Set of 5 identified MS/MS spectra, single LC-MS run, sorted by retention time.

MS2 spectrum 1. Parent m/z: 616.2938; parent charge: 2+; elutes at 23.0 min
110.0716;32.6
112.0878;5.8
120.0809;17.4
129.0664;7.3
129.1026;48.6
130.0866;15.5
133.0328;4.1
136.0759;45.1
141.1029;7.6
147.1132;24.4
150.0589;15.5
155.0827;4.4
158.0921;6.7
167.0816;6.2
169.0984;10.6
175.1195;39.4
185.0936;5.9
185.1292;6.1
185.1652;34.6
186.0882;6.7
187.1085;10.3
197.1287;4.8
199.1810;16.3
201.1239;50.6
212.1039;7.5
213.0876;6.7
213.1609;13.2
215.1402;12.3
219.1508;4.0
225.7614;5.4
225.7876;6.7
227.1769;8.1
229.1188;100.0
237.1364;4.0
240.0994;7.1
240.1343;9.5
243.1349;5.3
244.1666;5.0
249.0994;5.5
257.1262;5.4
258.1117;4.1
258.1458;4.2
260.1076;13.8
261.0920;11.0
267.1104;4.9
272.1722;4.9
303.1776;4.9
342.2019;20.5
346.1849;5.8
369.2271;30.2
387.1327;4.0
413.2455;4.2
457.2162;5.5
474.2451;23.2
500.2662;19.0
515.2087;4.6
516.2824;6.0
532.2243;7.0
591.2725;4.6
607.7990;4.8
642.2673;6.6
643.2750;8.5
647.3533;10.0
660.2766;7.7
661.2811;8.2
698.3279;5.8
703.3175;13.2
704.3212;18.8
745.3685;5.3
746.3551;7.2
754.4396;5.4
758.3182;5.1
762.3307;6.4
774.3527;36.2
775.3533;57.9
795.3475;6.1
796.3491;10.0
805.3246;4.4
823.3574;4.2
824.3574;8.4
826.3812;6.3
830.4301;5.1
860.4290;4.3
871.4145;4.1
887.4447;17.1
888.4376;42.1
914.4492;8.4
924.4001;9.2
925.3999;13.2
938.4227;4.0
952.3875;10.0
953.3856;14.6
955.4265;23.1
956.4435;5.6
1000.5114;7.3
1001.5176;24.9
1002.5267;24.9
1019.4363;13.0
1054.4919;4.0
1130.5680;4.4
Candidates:
1. IVEQM[Oxidation]DMPPR: 0.90
Monoisotopic mass: 1230.5737 Da; Explained intensity: 15%
Fragment ions: R-NH3 immonium 112.0878, y1-NH3 158.0921, y1 175.1195, a2 185.1652, b2 213.1609, y2 272.1722, b3 342.2019, y3 369.2271, y4 500.2662, y6-CH4SO 698.3279, y6 762.3307, y8 1019.4363
Probably mixed in: VEIIANDQGNR/2 at m/z 614.82, with b2 229.1188, y3 346.1849, y4 474.2451, y6 703.3175, y7 774.3527

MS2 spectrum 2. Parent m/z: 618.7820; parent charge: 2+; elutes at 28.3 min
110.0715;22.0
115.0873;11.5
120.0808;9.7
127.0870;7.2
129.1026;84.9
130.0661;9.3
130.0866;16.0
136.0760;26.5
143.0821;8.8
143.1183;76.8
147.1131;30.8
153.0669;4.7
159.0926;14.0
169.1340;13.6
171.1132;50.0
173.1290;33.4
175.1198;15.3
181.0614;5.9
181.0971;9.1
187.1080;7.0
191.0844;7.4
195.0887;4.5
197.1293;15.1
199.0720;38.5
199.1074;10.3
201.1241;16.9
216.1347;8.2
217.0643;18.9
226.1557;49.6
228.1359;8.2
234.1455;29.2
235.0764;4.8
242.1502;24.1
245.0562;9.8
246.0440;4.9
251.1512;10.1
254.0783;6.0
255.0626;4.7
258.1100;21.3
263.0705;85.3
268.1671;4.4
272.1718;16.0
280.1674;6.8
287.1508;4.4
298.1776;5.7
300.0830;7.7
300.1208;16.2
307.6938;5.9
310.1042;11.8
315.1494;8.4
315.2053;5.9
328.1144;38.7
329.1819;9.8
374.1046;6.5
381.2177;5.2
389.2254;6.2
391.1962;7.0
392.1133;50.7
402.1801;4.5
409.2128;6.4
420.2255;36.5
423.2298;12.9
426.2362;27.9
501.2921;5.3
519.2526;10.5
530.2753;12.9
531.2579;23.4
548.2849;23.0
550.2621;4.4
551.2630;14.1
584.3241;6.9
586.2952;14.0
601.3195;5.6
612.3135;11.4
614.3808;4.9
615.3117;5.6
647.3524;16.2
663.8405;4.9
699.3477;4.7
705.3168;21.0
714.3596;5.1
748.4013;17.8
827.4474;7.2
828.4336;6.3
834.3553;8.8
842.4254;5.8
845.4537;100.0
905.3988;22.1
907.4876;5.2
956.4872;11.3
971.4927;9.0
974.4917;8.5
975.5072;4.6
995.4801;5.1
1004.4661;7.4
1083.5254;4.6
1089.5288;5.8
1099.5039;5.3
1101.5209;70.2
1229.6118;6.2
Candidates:
1. M[Oxidation]DEPTVQWSK: 0.99
Monoisotopic mass: 1235.5492 Da; Explained intensity: 46%
Fragment ions: y1-H2O 129.1026, y1-NH3 130.0866, y1 147.1131, W immonium 159.0926, b2-CH4SO 199.0720, y2-H2O 216.1347, y2 234.1455, a2 235.0764, b2 263.0705, internal PTV-H2O 280.1674, internal PTV 298.1776, b3-CH4SO 328.1144, internal TVQ 329.1819, b3-H2O 374.1046, b3 392.1133, internal QWS 402.1801, y3 420.2255, y7^2 423.2298, internal PTVQ 426.2362, y4-H2O 530.2753, y4-NH3 531.2579, y4 548.2849, internal PTVQW 612.3135, y5 647.3524, internal PTVQWS 699.3477, y6 748.4013, y7-H2O 827.4474, y7-NH3 828.4336, y7 845.4537, y8-H2O 956.4872, y8 974.4917, y9 1089.5288

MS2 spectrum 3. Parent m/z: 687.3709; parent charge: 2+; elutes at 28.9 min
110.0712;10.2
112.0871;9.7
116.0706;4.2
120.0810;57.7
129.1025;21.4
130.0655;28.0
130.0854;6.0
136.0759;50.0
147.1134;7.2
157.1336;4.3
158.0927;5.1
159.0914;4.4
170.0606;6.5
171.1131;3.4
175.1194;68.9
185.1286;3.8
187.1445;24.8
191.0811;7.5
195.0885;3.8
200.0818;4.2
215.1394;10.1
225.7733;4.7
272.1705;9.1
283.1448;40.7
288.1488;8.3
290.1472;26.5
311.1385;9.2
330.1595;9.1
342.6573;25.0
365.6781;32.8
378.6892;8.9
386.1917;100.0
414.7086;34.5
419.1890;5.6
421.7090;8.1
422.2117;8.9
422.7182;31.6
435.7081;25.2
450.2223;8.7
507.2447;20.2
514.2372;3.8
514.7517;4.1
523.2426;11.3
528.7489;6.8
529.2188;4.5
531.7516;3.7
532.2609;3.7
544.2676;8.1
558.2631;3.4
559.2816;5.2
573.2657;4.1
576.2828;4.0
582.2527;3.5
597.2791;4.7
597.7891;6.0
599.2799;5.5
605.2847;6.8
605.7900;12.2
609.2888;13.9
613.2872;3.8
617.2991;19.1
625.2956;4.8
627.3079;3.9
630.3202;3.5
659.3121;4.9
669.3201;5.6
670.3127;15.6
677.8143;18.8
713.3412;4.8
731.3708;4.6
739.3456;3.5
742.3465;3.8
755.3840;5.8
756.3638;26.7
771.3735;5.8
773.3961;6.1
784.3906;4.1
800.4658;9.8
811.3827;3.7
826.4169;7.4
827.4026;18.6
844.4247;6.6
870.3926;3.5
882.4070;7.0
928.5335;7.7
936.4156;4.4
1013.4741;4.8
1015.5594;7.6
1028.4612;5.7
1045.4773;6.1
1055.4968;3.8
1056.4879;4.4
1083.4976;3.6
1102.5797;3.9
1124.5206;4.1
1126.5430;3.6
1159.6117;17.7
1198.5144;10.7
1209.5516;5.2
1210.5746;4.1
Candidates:
1. TLGSSGAGSSVVVPR: 0.90
Monoisotopic mass: 1372.7310 Da; Explained intensity: 15%
Fragment ions: R-NH3 immonium 112.0871, y1-NH3 158.0927, y1 175.1194, a2 187.1445, b2 215.1394, y2 272.1705, y8 800.4658, y10 928.5335, y11 1015.5594, b13 1102.5797, y13 1159.6117

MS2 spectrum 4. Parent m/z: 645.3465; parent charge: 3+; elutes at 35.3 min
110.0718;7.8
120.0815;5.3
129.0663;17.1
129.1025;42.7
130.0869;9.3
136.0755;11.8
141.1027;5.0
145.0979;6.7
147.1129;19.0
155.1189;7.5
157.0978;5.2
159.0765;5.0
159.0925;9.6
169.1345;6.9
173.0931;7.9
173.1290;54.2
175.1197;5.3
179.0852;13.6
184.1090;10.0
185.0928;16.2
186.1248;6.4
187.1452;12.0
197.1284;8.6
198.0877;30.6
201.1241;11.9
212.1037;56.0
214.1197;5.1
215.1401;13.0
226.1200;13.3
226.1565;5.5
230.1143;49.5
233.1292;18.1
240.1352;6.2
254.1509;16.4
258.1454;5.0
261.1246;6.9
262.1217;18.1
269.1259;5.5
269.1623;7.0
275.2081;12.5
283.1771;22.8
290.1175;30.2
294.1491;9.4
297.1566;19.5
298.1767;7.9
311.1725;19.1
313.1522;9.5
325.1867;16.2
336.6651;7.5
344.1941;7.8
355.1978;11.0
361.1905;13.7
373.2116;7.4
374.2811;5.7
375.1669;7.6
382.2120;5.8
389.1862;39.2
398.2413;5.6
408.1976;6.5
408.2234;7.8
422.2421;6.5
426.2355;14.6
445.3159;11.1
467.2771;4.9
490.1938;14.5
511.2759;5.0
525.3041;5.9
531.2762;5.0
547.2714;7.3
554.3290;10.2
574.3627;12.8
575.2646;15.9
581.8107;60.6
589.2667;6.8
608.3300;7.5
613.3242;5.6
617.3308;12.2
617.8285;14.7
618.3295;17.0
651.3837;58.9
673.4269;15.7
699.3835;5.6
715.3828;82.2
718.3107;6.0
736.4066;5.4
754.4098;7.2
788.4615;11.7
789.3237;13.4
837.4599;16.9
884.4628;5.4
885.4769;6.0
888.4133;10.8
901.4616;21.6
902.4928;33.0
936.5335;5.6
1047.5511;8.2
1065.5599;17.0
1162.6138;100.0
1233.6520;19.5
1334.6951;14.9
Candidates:
1. GATVGTLTAPYNDVEAVKK: 0.99
Monoisotopic mass: 1933.0157 Da; Explained intensity: 58%
Fragment ions: b2 129.0663, y1-H2O 129.1025, y1-NH3 130.0869, Y immonium 136.0755, internal AT-CO 145.0979, y1 147.1129, internal VG 157.0978, internal GT 159.0765, internal AT 173.0931, internal TV-CO 173.1290, internal TL-CO 187.1452, internal TL-H2O 197.1284, internal TV 201.1241, b3-H2O 212.1037, internal TL 215.1401, b3 230.1143, internal PY-CO 233.1292, internal TVG-H2O 240.1352, internal TVG 258.1454, internal PY 261.1246, y2 275.2081, b4-H2O 311.1725, internal GTLT 373.2116, y3 374.2811, internal PYN 375.1669, y4 445.3159, internal PYND 490.1938, y5 574.3627, y10^2 581.8107, internal PYNDV 589.2667, y11-H2O^2 608.3300, y11^2 617.3308, y11^2+i 617.8285, y11^2+2i 618.3295, y6 673.4269, y13-H2O^2 715.3828, internal PYNDVE 718.3107, b9-H2O 754.4098, y7 788.4615, y8-NH3 885.4769, y8 902.4928, y9-H2O 1047.5511, y9 1065.5599, y10 1162.6138, y11 1233.6520, y12 1334.6951

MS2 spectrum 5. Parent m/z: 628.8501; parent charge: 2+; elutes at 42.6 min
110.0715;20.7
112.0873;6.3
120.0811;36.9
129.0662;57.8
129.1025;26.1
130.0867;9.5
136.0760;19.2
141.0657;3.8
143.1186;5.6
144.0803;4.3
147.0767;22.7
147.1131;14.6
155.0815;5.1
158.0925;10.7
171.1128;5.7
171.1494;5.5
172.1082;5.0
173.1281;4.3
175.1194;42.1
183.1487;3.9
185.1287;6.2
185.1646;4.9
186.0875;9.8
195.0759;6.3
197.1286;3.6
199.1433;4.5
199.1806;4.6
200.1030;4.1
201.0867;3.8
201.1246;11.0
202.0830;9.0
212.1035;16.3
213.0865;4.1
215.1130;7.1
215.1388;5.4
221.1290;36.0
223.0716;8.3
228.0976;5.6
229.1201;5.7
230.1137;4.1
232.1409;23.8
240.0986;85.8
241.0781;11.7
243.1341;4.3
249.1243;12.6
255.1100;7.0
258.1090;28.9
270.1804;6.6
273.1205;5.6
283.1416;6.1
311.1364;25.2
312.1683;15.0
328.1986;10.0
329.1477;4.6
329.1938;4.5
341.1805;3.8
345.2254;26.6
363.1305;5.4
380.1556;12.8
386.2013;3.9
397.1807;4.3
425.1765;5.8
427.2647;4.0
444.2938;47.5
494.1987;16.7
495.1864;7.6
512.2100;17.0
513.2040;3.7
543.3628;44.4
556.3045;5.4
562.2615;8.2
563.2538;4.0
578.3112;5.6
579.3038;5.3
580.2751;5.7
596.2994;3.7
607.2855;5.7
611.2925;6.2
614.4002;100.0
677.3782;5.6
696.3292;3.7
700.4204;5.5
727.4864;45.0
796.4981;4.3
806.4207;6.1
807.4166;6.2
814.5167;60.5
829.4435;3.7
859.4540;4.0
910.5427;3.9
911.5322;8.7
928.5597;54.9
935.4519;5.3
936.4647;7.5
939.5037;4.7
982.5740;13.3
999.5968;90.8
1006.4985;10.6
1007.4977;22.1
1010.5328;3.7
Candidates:
1. EQANSLAVVLGR: 0.99
Monoisotopic mass: 1255.6884 Da; Explained intensity: 60%
Fragment ions: R-NH3 immonium 112.0873, internal AV-CO 143.1186, y1-NH3 158.0925, internal AV 171.1128, internal VV-CO 171.1494, internal QA-CO 172.1082, internal SL-CO 173.1281, y1 175.1194, internal LA 185.1287, internal AN 186.0875, internal VV 199.1433, internal QA 200.1030, internal SL 201.1246, internal NS 202.0830, y2-NH3 215.1130, a2 230.1137, y2 232.1409, b2-H2O 240.0986, internal ANS-H2O 255.1100, b2 258.1090, internal AVV 270.1804, internal ANS 273.1205, b3-H2O 311.1364, y3-NH3 328.1986, b3 329.1477, y3 345.2254, internal ANSL 386.2013, b4-H2O 425.1765, y4-NH3 427.2647, y4 444.2938, b5-H2O 512.2100, y5 543.3628, y6 614.4002, b7-H2O 696.3292, y7 727.4864, y8 814.5167, y9-H2O 910.5427, y9-NH3 911.5322, y9 928.5597, y10-NH3 982.5740, y10 999.5968

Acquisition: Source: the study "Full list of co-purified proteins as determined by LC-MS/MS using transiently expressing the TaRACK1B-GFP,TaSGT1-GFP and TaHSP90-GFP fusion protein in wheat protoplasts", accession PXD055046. Sample: Triticum aestivum. Digested with trypsin. Fragment ions were generated by HCD.